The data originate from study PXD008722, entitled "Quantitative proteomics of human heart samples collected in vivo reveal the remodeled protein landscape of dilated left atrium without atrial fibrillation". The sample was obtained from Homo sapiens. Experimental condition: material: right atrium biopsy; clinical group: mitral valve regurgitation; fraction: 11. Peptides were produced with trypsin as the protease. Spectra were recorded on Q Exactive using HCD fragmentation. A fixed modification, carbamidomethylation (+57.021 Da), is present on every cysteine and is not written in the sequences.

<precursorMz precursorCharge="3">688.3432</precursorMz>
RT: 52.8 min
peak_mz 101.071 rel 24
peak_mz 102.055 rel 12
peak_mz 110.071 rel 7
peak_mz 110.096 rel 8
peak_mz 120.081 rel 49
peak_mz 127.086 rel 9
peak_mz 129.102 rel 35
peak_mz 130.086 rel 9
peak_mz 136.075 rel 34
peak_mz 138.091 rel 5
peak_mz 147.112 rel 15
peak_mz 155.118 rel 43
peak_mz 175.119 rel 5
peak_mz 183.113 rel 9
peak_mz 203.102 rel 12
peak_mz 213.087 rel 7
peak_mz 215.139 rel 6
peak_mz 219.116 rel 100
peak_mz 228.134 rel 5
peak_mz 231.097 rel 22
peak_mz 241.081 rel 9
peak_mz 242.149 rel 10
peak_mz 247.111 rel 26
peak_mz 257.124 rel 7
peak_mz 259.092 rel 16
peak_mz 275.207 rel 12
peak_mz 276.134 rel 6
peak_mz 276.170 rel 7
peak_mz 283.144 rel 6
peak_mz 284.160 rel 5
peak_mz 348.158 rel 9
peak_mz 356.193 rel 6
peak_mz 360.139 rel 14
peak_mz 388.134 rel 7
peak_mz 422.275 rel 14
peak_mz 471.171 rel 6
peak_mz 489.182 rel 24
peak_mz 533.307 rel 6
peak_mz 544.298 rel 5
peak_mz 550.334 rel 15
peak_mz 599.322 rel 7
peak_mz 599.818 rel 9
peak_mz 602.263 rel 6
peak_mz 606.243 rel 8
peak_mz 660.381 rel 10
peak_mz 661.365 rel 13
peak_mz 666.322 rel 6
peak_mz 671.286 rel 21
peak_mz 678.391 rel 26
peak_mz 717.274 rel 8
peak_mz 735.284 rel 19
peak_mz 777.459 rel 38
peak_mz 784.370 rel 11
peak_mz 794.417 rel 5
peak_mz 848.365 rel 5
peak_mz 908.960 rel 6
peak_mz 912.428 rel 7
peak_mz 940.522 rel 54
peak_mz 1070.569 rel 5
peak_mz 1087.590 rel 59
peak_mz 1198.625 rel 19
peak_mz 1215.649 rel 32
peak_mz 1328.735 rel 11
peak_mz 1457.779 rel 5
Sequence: M[+15.9949]VTEEEIQFYVQQFKK
ID confidence: almost certain
PTMs: oxidation on M1 | Chemical formula: C94H143N21O29S | Calculated mass: 2062.0081 Da | Error: -0.2 ppm | Matched intensity: 87% | Cleavages seen: 13 of 15 | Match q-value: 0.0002 | Protein match: Bifunctional epoxide hydrolase 2 (EPHX2, P34913) | Protein positions: 441-456 | Protein's organism: Homo sapiens | Residues whose order the peaks leave open: M1-V2
Explained peaks: 147.112 (y1), 275.207 (y2), 422.275 (y3), 550.334 (y4), 678.391 (y5), 777.459 (y6), 940.522 (y7), 1087.590 (y8), 544.298 (y8 2+), 1215.649 (y9), 1328.735 (y10), 1457.779 (y11), 908.960 (y14 2+), 247.111 (b2), 348.158 (b3), 606.243 (b5), 735.284 (b6), 848.365 (b7), 129.102 (y1-H2O), 130.086 (y1-NH3), 533.307 (y4-NH3), 661.365 (y5-NH3), 1070.569 (y8-NH3), 1198.625 (y9-NH3), 599.818 (y9-NH3 2+), 183.113 (b2-CH4SO), 284.160 (b3-CH4SO), 671.286 (b6-CH4SO), 717.274 (b6-H2O), 784.370 (b7-CH4SO), 912.428 (b8-CH4SO), 219.116 (a2), 203.102 (internal TE-CO), 213.087 (internal TE-H2O), 228.134 (internal VQ), 231.097 (internal TE), 241.081 (internal EE-H2O), 242.149 (internal IQ), 257.124 (internal QQ), 259.092 (internal EE), 276.134 (internal QF), 276.170 (internal FK), 356.193 (internal VQQ), 360.139 (internal TEE), 388.134 (internal EEE), 489.182 (internal TEEE), 101.071 (immonium Q), 102.055 (immonium E), 120.081 (immonium F), 136.075 (immonium Y)